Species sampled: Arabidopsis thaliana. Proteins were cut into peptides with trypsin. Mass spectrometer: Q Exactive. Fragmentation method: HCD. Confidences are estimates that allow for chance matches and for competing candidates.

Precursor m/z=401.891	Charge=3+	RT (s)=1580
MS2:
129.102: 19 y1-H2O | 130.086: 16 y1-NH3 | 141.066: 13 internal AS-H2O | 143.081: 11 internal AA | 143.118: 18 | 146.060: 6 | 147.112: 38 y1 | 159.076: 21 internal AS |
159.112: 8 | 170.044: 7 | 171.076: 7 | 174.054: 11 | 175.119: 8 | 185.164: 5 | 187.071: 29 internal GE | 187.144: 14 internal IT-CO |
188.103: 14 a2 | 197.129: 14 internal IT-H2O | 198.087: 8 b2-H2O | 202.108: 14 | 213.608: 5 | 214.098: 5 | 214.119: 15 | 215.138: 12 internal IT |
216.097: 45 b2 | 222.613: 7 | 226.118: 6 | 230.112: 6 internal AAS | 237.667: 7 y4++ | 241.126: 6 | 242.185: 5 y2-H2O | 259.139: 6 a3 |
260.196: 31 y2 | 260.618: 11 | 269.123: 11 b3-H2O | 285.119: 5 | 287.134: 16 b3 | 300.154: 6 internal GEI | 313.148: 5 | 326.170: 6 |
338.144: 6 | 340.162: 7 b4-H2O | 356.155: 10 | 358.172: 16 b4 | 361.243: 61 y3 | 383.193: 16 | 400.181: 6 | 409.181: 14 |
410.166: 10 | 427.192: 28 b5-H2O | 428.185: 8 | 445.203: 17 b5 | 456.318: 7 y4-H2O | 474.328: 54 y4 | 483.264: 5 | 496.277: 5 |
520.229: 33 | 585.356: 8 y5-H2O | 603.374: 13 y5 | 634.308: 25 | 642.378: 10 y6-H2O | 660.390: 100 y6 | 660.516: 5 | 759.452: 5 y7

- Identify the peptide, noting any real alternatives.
  - NTAASVGEITLK (almost certain)

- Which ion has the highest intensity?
  The ion y6 gives the peak at m/z 660.390; it corresponds to the last 6 residues (GEITLK), charge 1+.

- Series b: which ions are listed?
  b2, b3, b4 and b5.

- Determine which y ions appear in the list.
  y1, y2, y3, y4, y5, y6 and y7.

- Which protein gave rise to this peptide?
  Oxygen-evolving enhancer protein 1-1, chloroplastic (PSBO1, P23321), residues 277 to 288 (other genes whose proteins hold it: 5).